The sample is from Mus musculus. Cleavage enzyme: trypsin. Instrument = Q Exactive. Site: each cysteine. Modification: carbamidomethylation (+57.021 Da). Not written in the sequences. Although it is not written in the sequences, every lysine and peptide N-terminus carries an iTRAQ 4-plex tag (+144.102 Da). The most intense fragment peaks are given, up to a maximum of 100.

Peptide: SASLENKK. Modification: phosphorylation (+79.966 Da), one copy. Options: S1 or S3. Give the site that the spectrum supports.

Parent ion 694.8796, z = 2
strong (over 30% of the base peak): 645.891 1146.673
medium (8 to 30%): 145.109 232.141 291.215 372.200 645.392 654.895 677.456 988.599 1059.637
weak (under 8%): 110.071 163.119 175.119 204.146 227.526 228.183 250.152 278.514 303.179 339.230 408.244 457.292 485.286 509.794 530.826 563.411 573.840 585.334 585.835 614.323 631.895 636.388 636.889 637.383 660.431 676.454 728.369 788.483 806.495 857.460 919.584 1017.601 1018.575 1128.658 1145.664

The fragment evidence, b1 at 232.141 and b2 at 303.179, agrees with S3 but not with S1. SAS(ph)LENKK, with S3 as the site.

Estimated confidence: very high, 99%
What each peak is:
145.11  tag ion
204.15  a1
232.14  b1
291.22  y1
303.18  b2
372.20  b3-H3PO4
485.29  b4-H3PO4
563.41  y2
614.32  b5-H3PO4
645.89  precursor-H3PO4^2+
660.43  y3-NH3
677.46  y3
728.37  b6-H3PO4
788.48  y4-H2O
806.50  y4
919.58  y5
988.60  y6-H3PO4
1059.64  y7-H3PO4